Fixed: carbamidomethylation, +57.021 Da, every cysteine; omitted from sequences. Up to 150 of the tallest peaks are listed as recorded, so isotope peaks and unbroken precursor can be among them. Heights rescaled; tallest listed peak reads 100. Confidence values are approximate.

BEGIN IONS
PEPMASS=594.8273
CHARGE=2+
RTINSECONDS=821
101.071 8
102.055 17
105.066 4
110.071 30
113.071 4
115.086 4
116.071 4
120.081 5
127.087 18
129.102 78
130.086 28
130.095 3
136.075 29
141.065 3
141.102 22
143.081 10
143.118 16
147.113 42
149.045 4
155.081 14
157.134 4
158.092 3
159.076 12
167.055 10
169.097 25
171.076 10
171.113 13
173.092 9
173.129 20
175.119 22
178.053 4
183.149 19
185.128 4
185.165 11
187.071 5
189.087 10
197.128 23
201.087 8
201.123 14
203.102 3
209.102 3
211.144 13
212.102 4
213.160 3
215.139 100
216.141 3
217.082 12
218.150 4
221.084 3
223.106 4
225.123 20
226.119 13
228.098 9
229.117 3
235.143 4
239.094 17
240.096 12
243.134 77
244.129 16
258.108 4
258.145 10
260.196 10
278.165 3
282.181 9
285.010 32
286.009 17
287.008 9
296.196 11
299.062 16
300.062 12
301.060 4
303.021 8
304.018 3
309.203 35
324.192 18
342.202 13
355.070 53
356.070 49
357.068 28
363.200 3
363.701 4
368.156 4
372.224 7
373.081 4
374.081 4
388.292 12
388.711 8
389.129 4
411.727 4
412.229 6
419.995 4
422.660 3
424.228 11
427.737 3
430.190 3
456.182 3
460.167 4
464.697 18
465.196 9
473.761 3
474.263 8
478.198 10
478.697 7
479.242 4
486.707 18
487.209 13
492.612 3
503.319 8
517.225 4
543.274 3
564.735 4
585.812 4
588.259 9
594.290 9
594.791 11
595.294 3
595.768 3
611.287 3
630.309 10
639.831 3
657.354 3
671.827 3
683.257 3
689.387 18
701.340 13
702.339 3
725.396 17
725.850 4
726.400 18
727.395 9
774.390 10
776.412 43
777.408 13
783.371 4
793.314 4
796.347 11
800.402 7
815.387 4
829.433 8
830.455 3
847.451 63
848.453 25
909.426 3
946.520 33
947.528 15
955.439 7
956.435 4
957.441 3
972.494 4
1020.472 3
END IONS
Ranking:
- ELVASGEN[Deamidated]KIK - very strong, 99%
Mods: deamidation on N8 | Molecular formula: C51H89N13O19 | Calculated mass: 1187.6398 Da | Matched intensity: 37% | Backbone bonds with an ion: 8 of 10 | Protein match: Glutaminase kidney isoform, mitochondrial (GLS, O94925) | Protein positions: 122-132 | Measured neutral mass: 1187.640 Da | Stretches of unproven order: E1-L2, G6-E7
Labelled peaks: {"215.139": "a2", "129.102": "y1-H2O", "243.134": "b2", "847.451": "y8", "776.412": "y7", "147.113": "y1", "946.520": "y9", "130.086": "y1-NH3", "848.453": "y8 isotope", "225.123": "b2-H2O", "324.192": "b3-H2O", "689.387": "y6", "102.055": "a1", "947.528": "y9 isotope", "342.202": "b3", "777.408": "y7 isotope", "388.292": "y3", "424.228": "y8++", "258.145": "int(VAS)", "260.196": "y2", "829.433": "y8-H2O", "388.711": "y7++", "503.319": "y4", "389.129": "int(SGEN[Deamidated])", "216.141": "a2 isotope", "430.190": "int(GEN[Deamidated]K)", "473.761": "y9++"}

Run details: This sample is of Homo sapiens origin. Recorded for this sample: run type: fraction series; material: post-mortem brain tissue; clinical group: dementia; fraction: ERLIC fraction 06. Protease used: trypsin. Fragmentation = HCD.